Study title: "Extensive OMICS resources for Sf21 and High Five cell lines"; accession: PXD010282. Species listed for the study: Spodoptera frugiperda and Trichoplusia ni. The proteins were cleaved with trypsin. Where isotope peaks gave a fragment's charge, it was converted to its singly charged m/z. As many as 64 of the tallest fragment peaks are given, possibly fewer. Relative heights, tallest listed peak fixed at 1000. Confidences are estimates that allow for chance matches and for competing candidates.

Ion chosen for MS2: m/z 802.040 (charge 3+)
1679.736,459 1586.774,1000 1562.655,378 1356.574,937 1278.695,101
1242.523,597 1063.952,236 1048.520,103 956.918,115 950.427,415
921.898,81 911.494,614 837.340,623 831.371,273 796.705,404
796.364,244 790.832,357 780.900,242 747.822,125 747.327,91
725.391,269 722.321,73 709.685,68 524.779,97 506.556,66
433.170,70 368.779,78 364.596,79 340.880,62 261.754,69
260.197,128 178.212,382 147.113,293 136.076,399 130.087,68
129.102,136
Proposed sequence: DSYRAEDLYENHSVYSSQIK
Match confidence: high
Modified residues: none
Share of listed intensity explained: 76%
Bonds covered: 11 of 19
Organism: Trichoplusia ni
Assigned peaks:
- 1356.57: b_11
- 837.34: b_7
- 911.49: y_8
- 1242.52: b_10
- 1679.74: b_14
- 950.43: b_8
- 796.71: precursor-NH3+++ M+1
- 136.08: imm. Y
- 1562.66: b_13-H2O
- 790.83: b_13++
- 147.11: y_1
- 831.37: b_14-H2O++
- 725.39: y_6
- 796.36: precursor-NH3+++
- 1063.95: b_18-H2O++
- 129.10: y_1-H2O
- 260.20: y_2
- 747.82: b_12++ M+1
- 956.92: b_16-NH3++
- 524.78: y_9++
- 747.33: b_12++
- 921.90: b_15++
- 722.32: b_6
- 130.09: y_1-NH3